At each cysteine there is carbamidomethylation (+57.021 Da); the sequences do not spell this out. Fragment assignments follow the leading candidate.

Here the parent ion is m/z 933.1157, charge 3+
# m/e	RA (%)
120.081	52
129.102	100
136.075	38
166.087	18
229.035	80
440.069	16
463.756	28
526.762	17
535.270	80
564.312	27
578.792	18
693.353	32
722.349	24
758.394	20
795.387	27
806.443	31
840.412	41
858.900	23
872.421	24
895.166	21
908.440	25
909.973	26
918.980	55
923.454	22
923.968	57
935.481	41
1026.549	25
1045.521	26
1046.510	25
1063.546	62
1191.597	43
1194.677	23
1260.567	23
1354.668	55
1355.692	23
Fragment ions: 120.081 is imm F; 136.075 is imm Y; 166.087 is y(1); 526.762 is b(10)-17^2+; 535.270 is b(10)^2+; 564.312 is y(4); 693.353 is y(5); 722.349 is b(14)^2+; 758.394 is b(7); 806.443 is y(6); 858.900 is b(16)-18^2+; 935.481 is y(7); 1045.521 is y(8)-18; 1046.510 is y(8)-17; 1063.546 is y(8); 1191.597 is y(9); 1354.668 is y(10)
First choice: (carb)-KRQTSGGPVDASSEYQQELERELF
Probability correct: 25%
Other possibilities: something else [75%]

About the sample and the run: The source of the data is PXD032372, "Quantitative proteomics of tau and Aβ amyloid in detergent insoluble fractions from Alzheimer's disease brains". The sample is from Homo sapiens. Sample details: material: frontal cortex; clinical group: Alzheimer's disease. Proteins were subjected to digestion with Lys-N. Acquisition details: instrument Orbitrap Eclipse, fragmentation HCD.